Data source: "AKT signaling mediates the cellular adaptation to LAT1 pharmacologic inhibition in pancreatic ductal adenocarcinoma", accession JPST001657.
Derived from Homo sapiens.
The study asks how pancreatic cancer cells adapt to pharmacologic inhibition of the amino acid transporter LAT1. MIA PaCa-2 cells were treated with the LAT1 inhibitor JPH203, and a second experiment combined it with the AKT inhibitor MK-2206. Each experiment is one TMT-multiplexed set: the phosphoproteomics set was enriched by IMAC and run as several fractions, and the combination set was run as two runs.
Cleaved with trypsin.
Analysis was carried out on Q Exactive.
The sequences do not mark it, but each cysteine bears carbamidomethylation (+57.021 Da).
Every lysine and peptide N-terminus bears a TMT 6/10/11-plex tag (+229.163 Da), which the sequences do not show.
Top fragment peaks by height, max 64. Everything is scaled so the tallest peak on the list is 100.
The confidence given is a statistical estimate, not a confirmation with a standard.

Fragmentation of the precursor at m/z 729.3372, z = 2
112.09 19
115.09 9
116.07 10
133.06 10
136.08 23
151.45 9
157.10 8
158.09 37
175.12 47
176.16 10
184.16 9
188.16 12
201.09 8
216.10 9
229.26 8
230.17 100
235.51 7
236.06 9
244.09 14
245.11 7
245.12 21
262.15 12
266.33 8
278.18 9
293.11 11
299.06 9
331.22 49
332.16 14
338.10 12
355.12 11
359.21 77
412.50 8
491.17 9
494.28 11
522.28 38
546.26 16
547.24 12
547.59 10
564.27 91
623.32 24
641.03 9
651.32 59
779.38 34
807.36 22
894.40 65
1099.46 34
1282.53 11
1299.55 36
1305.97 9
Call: EYEQDQSSSR
Match confidence: almost certain, 99%
Matched intensity: 77% | Protein match: Zinc finger CCCH domain-containing protein 13 (ZC3H13, Q5T200) | Precursor neutral mass: 1456.660 Da
Fragment assignments: 112.09: imm R-NH3 | 136.08: imm Y | 158.09: y1-NH3 | 175.12: y1 | 216.10: internal QS | 230.17: tag ion | 244.09: internal QD | 245.12: y2-NH3 | 262.15: y2 | 293.11: internal YE | 331.22: a1 | 332.16: y3-NH3 | 359.21: b1 | 494.28: a2 | 522.28: b2 | 546.26: y5-H2O | 547.24: y5-NH3 | 564.27: y5 | 623.32: a3 | 651.32: b3 | 779.38: b4 | 807.36: y7 | 894.40: b5 | 1099.46: y9